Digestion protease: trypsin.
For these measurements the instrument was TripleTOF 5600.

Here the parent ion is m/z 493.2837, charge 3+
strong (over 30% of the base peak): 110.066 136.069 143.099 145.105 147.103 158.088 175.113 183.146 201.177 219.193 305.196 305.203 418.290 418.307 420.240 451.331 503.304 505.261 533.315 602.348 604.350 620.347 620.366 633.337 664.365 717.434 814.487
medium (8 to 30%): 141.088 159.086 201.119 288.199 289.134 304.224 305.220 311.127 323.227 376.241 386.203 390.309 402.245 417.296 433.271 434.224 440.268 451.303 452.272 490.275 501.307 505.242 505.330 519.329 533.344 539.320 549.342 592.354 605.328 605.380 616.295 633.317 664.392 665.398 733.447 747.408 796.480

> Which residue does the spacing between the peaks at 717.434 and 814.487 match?
The two peaks differ by 97.053; this matches proline (P), residue mass 97.053.

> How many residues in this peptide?
Residues: 10.

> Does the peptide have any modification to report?
Yes, the peptide has an iTRAQ 8-plex tag on the N-terminus.

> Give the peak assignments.
- 288.199: y2
- 402.245: y3
- 604.350: y5
- 717.434: y6
- 814.487: y7
- 418.290: b1
- 549.342: b2
- 664.365: b3
- 796.480: y7-18
- 390.309: a1

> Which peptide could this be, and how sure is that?
(itraq8)-LMDPITTNLR
Conf.: 0.99
Runners-up: -